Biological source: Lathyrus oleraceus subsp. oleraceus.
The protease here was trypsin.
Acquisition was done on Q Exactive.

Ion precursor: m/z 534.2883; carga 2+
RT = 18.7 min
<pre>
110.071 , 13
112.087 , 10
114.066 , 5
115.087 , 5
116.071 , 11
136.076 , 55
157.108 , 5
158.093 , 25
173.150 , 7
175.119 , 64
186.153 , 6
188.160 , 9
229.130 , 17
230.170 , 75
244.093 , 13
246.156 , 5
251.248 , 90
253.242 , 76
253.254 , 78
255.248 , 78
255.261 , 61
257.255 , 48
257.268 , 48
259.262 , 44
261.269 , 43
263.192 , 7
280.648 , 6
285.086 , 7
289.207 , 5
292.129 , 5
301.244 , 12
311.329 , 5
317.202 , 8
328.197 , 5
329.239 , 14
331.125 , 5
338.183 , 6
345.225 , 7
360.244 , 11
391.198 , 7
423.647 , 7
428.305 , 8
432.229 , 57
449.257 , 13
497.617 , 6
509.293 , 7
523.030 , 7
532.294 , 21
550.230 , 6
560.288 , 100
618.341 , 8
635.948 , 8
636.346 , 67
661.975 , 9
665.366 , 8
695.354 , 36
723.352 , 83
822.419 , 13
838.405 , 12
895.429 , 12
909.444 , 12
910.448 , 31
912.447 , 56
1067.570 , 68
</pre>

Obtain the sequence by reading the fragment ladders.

Neutral mass 1066.562 Da (precursor m/z 534.2883, 2+).

y ions read from the C-terminal end; the starting point is water plus a proton (19.018):
y1 175.119: +156.101 = R
y2 246.156: +71.037 = A
y3 345.225: +99.069 = V
y5 636.346: +291.121 = a gap that fits Q + Y (order open)
MH+ minus the last y ion: 431.22 = a gap that fits A + M, or C + V, or D + S, after taking off the terminal +229.16 (order open)

The b ions, taken from the N-terminus, build up from a proton (1.007):
b1 317.202: +316.195 = S with the terminal +229.16
b2 432.229: +115.027 = D
b3 560.288: +128.059 = Q
b4 723.352: +163.064 = Y
b5 822.419: +99.067 = V
From: last b ion; to: whole peptide (MH+ - H2O); difference: 227.14 = a gap that fits A + R, or L/I + N, or Q + V (order open)

Matched peptide: [TMT6plex]-SDQYVAR. Calculated mass: 1066.561 Da.

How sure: 99%
Annotation: {"imm R-NH3": 112.087, "imm Y": 136.076, "y1-H2O": 157.108, "y1-NH3": 158.093, "y1": 175.119, "y2-NH3": 229.130, "intact tag": 230.170, "y2": 246.156, "a1": 289.207, "b1": 317.202, "y3-NH3": 328.197, "y3": 345.225, "int(QYV)": 391.198, "b2": 432.229, "a3": 532.294, "b3": 560.288, "y5": 636.346, "a4": 695.354, "b4": 723.352, "b5": 822.419, "prec": 1067.570}